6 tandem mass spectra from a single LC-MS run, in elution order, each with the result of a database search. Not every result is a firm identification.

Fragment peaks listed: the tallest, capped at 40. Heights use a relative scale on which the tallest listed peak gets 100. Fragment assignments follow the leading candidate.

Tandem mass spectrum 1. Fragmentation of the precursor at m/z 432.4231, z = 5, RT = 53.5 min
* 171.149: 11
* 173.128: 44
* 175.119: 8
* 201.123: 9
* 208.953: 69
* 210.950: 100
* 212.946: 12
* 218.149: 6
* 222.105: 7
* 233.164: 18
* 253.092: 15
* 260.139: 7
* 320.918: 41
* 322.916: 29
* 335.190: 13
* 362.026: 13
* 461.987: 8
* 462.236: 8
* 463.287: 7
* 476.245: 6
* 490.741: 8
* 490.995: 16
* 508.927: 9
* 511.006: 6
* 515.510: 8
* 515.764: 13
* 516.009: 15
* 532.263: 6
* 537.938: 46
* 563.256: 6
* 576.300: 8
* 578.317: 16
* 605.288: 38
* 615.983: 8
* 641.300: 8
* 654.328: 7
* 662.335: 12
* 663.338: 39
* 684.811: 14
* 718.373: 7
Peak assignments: 335.190 = y3 | 463.287 = y4 | 578.317 = y5 | 662.335 = b11²⁺ | 171.149 = a2
Call: VVDHYENPRNVGSLDKTSK
Confidence: tentative, 60%
Precursor neutral mass: 2157.079 Da

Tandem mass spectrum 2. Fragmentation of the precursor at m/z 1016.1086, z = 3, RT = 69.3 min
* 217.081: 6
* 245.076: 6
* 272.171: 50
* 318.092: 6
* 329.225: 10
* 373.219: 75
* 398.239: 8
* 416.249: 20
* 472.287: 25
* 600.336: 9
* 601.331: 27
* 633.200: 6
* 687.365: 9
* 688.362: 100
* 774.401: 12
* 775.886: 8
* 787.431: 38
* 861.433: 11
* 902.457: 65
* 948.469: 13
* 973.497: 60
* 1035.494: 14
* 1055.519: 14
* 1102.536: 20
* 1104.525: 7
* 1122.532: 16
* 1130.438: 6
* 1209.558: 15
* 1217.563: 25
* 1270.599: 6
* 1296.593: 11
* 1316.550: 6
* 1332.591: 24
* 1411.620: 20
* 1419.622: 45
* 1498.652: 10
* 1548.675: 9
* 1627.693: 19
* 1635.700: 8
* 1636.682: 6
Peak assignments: 272.171 = y2 | 373.219 = y3 | 472.287 = y4 | 601.331 = y5 | 688.362 = y6 | 787.431 = y7 | 902.457 = y8 | 973.497 = y9 | 1102.536 = y10 | 1217.563 = y11 | 1332.591 = y12 | 1419.622 = y13 | 1548.675 = y14 | 1635.700 = y15 | 416.249 = b4 | 600.336 = b6 | 687.365 = b7 | 774.401 = b8 | 861.433 = b9 | 948.469 = b10 | 1035.494 = b11 | 1122.532 = b12 | 1209.558 = b13 | 1296.593 = b14 | 1411.620 = b15 | 1498.652 = b16 | 1627.693 = b17 | 1130.438 = b23²⁺ | 398.239 = b4-H2O | 1104.525 = b12-H2O | 217.081 = int SE | 245.076 = int DE | 318.092 = int SDD
Call: KVTSPSSSSSSSSSDSESDDEADVSEVTPR
Confidence: confident, 99%
Bonds covered: 24 of 29 | Organism: Homo sapiens | Precursor neutral mass: 3045.304 Da

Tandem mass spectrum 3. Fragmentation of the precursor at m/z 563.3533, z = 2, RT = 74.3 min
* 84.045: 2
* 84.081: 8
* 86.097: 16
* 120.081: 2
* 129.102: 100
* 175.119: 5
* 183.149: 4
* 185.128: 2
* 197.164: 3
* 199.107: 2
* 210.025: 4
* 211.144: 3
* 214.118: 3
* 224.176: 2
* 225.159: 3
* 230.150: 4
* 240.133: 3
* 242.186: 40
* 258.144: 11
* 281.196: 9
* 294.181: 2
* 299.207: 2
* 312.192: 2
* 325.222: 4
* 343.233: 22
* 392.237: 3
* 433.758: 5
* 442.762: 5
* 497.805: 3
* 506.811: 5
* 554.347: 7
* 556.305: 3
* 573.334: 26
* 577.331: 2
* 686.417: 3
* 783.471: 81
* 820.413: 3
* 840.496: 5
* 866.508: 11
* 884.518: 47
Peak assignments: 175.119 = y1 | 573.334 = y5 | 686.417 = y6 | 783.471 = y7 | 392.237 = y7²⁺ | 884.518 = y8 | 442.762 = y8²⁺ | 506.811 = y9²⁺ | 242.186 = b2 | 343.233 = b3 | 556.305 = y5-NH3 | 866.508 = y8-H2O | 433.758 = y8-H2O²⁺ | 497.805 = y9-H2O²⁺ | 224.176 = b2-H2O | 225.159 = b2-NH3 | 325.222 = b3-H2O | 554.347 = parent-H2O²⁺ | 183.149 = int PI-CO | 199.107 = int TP | 211.144 = int PI | 230.150 = int KT | 294.181 = int TPI-H2O | 312.192 = int TPI | 84.081 = imm. K-NH3 | 86.097 = imm. L/I
Call: IKTPIPTSLR
Confidence: confident, 99%
Bonds covered: 6 of 9 | Organism: Homo sapiens | Precursor neutral mass: 1124.692 Da

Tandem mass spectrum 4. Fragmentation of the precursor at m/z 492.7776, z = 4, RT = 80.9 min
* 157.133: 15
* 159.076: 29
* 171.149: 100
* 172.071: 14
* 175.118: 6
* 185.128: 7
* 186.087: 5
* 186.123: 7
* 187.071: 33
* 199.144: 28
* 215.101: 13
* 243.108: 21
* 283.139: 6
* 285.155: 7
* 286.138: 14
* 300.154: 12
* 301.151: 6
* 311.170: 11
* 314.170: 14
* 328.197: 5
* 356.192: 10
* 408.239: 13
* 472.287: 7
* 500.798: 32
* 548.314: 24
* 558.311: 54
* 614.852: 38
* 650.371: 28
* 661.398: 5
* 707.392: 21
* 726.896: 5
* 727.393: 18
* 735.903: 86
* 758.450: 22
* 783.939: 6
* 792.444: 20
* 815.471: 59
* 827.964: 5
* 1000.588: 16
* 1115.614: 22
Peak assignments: 175.118 = y1 | 548.314 = y5 | 661.398 = y6 | 758.450 = y7 | 815.471 = y8 | 408.239 = y8²⁺ | 472.287 = y9²⁺ | 1000.588 = y10 | 500.798 = y10²⁺ | 1115.614 = y11 | 558.311 = y11²⁺ | 614.852 = y12²⁺ | 650.371 = y13²⁺ | 707.392 = y14²⁺ | 735.903 = y15²⁺ | 792.444 = y16²⁺ | 827.964 = y17²⁺ | 199.144 = b2 | 314.170 = b3 | 726.896 = y15-H2O²⁺ | 727.393 = y15-NH3²⁺ | 783.939 = y16-NH3²⁺ | 171.149 = a2 | 157.133 = int AL-CO | 159.076 = int DA-CO | 172.071 = int GN | 185.128 = int AL | 186.087 = int NA | 186.123 = int GK | 187.071 = int DA | 215.101 = int VD | 243.108 = int GNA | 285.155 = int LGN | 286.138 = int VDA | 300.154 = int DAL | 301.151 = int DGK | 356.192 = int ALGN
Call: VVDALGNAIDGKGPIGSKTR
Confidence: confident, 99%
Bonds covered: 15 of 19 | Precursor neutral mass: 1967.081 Da

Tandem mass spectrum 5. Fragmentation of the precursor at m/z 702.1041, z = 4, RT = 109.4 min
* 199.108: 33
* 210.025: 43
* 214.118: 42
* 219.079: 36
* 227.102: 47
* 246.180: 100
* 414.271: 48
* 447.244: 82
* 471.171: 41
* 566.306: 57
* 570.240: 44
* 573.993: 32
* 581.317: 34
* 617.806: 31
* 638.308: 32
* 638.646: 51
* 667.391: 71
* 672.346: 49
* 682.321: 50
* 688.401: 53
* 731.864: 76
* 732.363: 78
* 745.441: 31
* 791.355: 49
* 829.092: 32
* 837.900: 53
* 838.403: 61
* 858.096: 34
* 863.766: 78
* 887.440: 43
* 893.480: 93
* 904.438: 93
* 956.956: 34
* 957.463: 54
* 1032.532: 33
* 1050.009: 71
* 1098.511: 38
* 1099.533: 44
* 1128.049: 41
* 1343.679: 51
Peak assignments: 246.180 = y2 | 791.355 = y6 | 904.438 = y7 | 1032.532 = y8 | 566.306 = y9²⁺ | 1343.679 = y11 | 672.346 = y11²⁺ | 956.956 = y16²⁺ | 638.308 = y16³⁺ | 667.391 = b6 | 893.480 = b8 | 447.244 = b8²⁺ | 617.806 = b11²⁺ | 682.321 = b12²⁺ | 731.864 = b13²⁺ | 837.900 = b15²⁺ | 887.440 = b16²⁺ | 199.108 = int PE-CO | 227.102 = int PE | 471.171 = int EPED | 570.240 = int PEDEV | 638.646 = y16³⁺ isotope | 732.363 = b13²⁺ isotope | 838.403 = b15²⁺ isotope | 957.463 = y16²⁺ isotope
Call: GPLRKDPEPEDEVPDVKLDWEDVK
Confidence: fairly confident, 90%
Bonds covered: 10 of 23 | Organism: Homo sapiens | Precursor neutral mass: 2804.387 Da

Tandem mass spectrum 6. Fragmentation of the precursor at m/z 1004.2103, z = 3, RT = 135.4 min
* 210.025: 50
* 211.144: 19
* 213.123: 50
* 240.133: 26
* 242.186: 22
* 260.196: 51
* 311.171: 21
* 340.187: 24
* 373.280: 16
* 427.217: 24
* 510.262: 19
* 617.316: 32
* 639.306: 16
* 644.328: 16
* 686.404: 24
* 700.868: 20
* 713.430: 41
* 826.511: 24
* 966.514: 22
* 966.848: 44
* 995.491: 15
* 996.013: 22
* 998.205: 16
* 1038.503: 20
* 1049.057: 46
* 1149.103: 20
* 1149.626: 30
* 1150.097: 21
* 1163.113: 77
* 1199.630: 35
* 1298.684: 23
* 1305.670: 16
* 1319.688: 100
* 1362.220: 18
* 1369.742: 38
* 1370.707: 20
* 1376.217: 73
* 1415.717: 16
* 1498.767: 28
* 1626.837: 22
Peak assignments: 260.196 = y2 | 373.280 = y3 | 686.404 = y6 | 1369.742 = y12 | 644.328 = b12²⁺ | 700.868 = b13²⁺ | 1049.057 = b20²⁺ | 1163.113 = b22²⁺ | 1319.688 = b25²⁺ | 1376.217 = b26²⁺ | 242.186 = y2-H2O | 998.205 = parent-H2O³⁺ | 427.217 = int PSEL
Call: TRNTMSLLAANNLLAGLRGEPMPSELKL
Confidence: fairly confident, 90%
Bonds covered: 7 of 27 | Organism: Homo sapiens | Precursor neutral mass: 3009.609 Da

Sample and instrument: Organisms in this study: Homo sapiens and Mus musculus. The sample was digested using trypsin. The spectra were recorded on Q Exactive.